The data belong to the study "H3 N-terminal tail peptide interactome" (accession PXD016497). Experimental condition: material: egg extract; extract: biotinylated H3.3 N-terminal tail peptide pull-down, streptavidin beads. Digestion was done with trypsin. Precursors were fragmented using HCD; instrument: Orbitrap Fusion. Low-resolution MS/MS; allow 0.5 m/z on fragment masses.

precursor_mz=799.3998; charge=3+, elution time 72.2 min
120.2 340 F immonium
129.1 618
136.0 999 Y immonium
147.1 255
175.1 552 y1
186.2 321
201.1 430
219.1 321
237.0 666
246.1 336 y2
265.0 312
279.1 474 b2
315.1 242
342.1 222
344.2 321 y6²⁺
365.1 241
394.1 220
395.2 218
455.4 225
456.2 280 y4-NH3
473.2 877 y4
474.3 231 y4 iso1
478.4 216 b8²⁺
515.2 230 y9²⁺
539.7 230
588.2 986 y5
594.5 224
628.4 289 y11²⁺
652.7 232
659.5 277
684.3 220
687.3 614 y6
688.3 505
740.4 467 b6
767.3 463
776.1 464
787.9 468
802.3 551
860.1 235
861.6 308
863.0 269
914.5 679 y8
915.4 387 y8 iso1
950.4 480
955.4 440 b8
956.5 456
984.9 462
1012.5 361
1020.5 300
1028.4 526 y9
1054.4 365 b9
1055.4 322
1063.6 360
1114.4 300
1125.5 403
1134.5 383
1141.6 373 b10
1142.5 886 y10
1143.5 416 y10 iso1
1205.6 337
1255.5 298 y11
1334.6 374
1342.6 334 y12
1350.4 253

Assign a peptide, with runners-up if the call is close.
YDFGKETNVSLNNLNVDQVAR (confident, 99%)